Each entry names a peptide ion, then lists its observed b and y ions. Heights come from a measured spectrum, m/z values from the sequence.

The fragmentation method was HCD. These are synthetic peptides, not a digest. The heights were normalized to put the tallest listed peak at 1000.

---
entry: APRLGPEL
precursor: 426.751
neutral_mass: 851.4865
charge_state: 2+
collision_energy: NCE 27
m_z: [132.102, 169.097, 248.156, 296.682, 325.198, 358.197, 361.203, 391.232, 415.219, 438.282, 495.304, 528.303, 592.357, 684.404, 721.399, 781.457]
int: [630, 40, 40, 350, 100, 120, 640, 310, 40, 90, 570, 20, 30, 110, 1000, 130]
ann: ["y1", "b2", "b5++", "b6++", "b3", "y3", "b7++", "y7++", "y4", "b4", "b5", "y5", "b6", "y6", "b7", "y7"]

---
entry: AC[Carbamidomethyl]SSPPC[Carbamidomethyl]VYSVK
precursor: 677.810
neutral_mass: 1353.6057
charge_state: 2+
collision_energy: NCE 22
m_z: [147.113, 232.075, 246.181, 319.107, 333.213, 406.139, 475.244, 496.277, 518.760, 562.276, 642.292, 852.428, 949.481, 1022.407, 1036.513, 1123.545, 1208.507]
int: [30, 480, 10, 110, 60, 150, 240, 40, 30, 10, 110, 130, 1000, 30, 260, 760, 20]
ann: ["y1", "b2", "y2", "b3", "y3", "b4", "y8++", "y4", "y9++", "y10++", "y11++", "y7", "y8", "b9", "y9", "y10", "b11"]

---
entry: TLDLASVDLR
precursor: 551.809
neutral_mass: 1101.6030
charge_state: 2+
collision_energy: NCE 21
m_z: [175.119, 215.139, 288.203, 330.166, 403.230, 443.250, 444.743, 501.285, 502.298, 514.287, 589.330, 601.319, 660.367, 773.452, 815.415, 888.479]
int: [20, 500, 110, 380, 60, 140, 20, 30, 70, 150, 450, 20, 520, 210, 20, 1000]
ann: ["y1", "b2", "y2", "b3", "y3", "b4", "y8++", "y9++", "y4", "b5", "y5", "b6", "y6", "y7", "b8", "y8"]

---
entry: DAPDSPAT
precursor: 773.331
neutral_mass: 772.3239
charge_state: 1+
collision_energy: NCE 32
m_z: [288.155, 375.187, 399.151, 486.183, 583.236, 587.267]
int: [1000, 210, 50, 120, 40, 540]
ann: ["y3", "y4", "b4", "b5", "b6", "y6"]

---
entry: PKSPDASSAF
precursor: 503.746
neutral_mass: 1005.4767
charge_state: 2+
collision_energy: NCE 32
m_z: [166.086, 226.155, 237.123, 298.656, 313.187, 324.155, 342.172, 385.688, 421.206, 525.267, 596.304, 683.336, 770.368, 841.405, 909.431]
int: [1000, 180, 300, 50, 60, 30, 40, 90, 110, 60, 150, 170, 230, 260, 40]
ann: ["y1", "b2", "y2", "b6++", "b3", "y3", "b7++", "b8++", "b9++", "b5", "b6", "b7", "b8", "b9", "y9"]

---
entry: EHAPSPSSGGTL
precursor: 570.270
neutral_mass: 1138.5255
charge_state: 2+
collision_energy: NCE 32
m_z: [132.102, 233.150, 267.109, 290.171, 310.145, 338.146, 353.661, 397.177, 425.688, 434.225, 454.199, 504.723, 521.257, 522.231, 618.309, 706.315, 793.348, 802.394, 850.369, 873.431, 907.390, 1008.438]
int: [440, 510, 780, 50, 20, 1000, 40, 20, 70, 60, 170, 110, 30, 390, 250, 230, 140, 40, 200, 20, 650, 270]
ann: ["y1", "y2", "b2", "y3", "b6++", "b3", "b7++", "b8++", "b9++", "y5", "b10++", "b11++", "y6", "b5", "y7", "b7", "b8", "y9", "b9", "y10", "b10", "b11"]

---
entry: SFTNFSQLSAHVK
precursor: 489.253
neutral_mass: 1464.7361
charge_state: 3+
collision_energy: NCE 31
m_z: [147.113, 192.124, 235.108, 246.181, 271.158, 327.700, 336.155, 383.240, 391.730, 435.246, 450.198, 454.277, 508.780, 541.309, 565.801, 597.267, 616.325, 654.393, 684.299, 782.452, 869.484, 1016.552]
int: [200, 10, 630, 210, 90, 80, 80, 340, 20, 50, 110, 280, 100, 1000, 50, 90, 120, 600, 20, 140, 320, 160]
ann: ["y1", "y3++", "b2", "y2", "y5++", "y6++", "b3", "y3", "y7++", "y8++", "b4", "y4", "y9++", "y5", "y10++", "b5", "y11++", "y6", "b6", "y7", "y8", "y9"]

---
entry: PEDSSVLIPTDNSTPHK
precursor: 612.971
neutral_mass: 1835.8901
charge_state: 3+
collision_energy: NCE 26
m_z: [147.113, 227.103, 342.130, 381.224, 429.162, 482.272, 498.741, 516.194, 555.283, 615.262, 683.347, 728.346, 798.374, 841.430, 899.422, 996.474, 1109.559]
int: [20, 20, 70, 60, 60, 10, 1000, 30, 70, 250, 50, 530, 70, 100, 90, 770, 20]
ann: ["y1", "b2", "b3", "y3", "b4", "y4", "y9++", "b5", "y10++", "b6", "y6", "b7", "y7", "b8", "y8", "y9", "y10"]

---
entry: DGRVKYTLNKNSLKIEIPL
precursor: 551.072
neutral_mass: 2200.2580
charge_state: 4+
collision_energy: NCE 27
m_z: [132.102, 229.155, 360.195, 467.261, 524.283, 539.974, 556.320, 577.669, 588.330, 620.683, 645.352, 658.377, 690.728, 745.410, 809.457, 865.999, 930.521]
int: [62, 835, 10, 21, 10, 52, 21, 103, 41, 340, 21, 1000, 10, 62, 52, 52, 52]
ann: ["y1", "y2", "b6++", "b8++", "b9++", "b14+++", "b5", "b15+++", "b10++", "b16+++", "b11++", "b17+++", "b18+++", "b13++", "b14++", "b15++", "b16++"]

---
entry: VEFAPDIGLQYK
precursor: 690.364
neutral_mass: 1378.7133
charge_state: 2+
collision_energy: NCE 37
m_z: [147.113, 229.118, 310.176, 376.187, 438.235, 447.224, 467.256, 551.319, 608.340, 721.424, 836.451, 933.504, 1004.541, 1151.609]
int: [50, 1000, 120, 190, 110, 10, 90, 60, 180, 180, 90, 240, 40, 30]
ann: ["y1", "b2", "y2", "b3", "y3", "b4", "y8++", "y4", "y5", "y6", "y7", "y8", "y9", "y10"]

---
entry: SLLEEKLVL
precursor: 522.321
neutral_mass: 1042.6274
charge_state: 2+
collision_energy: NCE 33
m_z: [132.102, 201.123, 231.170, 314.207, 422.263, 443.250, 472.349, 572.293, 601.392, 700.388, 730.435, 813.472, 843.519, 912.540]
int: [390, 1000, 120, 130, 40, 80, 140, 110, 270, 120, 330, 530, 310, 120]
ann: ["y1", "b2", "y2", "b3", "y7++", "b4", "y4", "b5", "y5", "b6", "y6", "b7", "y7", "b8"]

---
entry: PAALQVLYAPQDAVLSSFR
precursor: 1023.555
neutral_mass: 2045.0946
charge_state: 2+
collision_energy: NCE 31
m_z: [169.097, 175.119, 240.134, 322.187, 353.218, 409.219, 481.277, 496.251, 560.293, 580.345, 609.336, 693.429, 708.404, 779.441, 856.493, 894.468, 927.530, 1022.527, 1119.579, 1190.616, 1353.680, 1466.764, 1565.832, 1693.891, 1806.975]
int: [180, 50, 650, 20, 340, 40, 560, 70, 10, 500, 80, 200, 30, 300, 90, 40, 60, 20, 1000, 600, 680, 510, 240, 100, 30]
ann: ["b2", "y1", "b3", "y2", "b4", "y3", "b5", "y4", "y10++", "b6", "y5", "b7", "y6", "y7", "b8", "y8", "b9", "y9", "y10", "y11", "y12", "y13", "y14", "y15", "y16"]